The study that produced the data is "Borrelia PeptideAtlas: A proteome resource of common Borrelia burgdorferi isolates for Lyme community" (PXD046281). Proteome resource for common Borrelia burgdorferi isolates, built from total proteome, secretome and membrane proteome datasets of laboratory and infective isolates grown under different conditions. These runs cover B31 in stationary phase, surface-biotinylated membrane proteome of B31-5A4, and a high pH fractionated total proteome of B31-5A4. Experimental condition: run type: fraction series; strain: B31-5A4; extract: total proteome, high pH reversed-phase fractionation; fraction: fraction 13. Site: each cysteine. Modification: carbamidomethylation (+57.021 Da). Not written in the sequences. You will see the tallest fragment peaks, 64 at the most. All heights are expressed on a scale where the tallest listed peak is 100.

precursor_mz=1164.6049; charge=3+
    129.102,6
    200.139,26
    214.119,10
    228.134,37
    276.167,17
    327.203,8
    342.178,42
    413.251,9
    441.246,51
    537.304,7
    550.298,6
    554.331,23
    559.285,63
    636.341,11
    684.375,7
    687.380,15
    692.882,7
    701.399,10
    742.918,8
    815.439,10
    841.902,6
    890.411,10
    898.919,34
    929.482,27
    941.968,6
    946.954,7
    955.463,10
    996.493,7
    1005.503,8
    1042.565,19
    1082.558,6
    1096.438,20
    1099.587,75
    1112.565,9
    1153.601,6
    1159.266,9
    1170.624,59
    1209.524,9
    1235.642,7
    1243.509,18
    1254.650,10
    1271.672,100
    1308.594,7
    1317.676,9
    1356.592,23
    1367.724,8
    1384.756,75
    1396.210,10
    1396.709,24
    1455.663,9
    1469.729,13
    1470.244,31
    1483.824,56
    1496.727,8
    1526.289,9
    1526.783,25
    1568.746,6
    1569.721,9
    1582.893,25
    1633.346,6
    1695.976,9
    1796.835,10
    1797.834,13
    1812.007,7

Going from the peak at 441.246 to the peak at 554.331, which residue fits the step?
Observed difference: 113.085. Matching residue: leucine or isoleucine (L/I). Residue mass: 113.084.

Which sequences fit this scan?
NINVLFGTYKDCANADIVVITAGLNQKPGETR
Conf.: high, 99%
Next best: none found

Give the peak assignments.
a2+	200.139
int NV	214.119
b2+	228.134
y2+	276.167
int INV	327.203
b3+	342.178
a4+	413.251
b4+	441.246
b5-NH3+	537.304
y10++	550.298
b5+	554.331
y5+	559.285
y12++	636.341
b6-NH3+	684.375
y6+	687.380
y13++	692.882
b6+	701.399
y7+	815.439
b16-NH3++	890.411
b16++	898.919
y8+	929.482
b17-NH3++	946.954
b17++	955.463
b9-NH3+	1005.503
y9+	1042.565
y10-NH3+	1082.558
y10+	1099.587
y11-NH3+	1153.601
y11+	1170.624
y23++	1235.642
y12-NH3+	1254.650
y12+	1271.672
y13+	1384.756
y26++	1396.210
y26++ isotope	1396.709
y27++	1469.729
y27++ isotope	1470.244
y14+	1483.824
b13+	1496.727
y28++	1526.289
y28++ isotope	1526.783
y15+	1582.893
y16+	1695.976
b16+	1796.835
b16+ isotope	1797.834

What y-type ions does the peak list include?
y2, y5, y6, y7, y8, y9, y10, y11, y12, y13, y14, y15, y16, y23, y26, y27 and y28.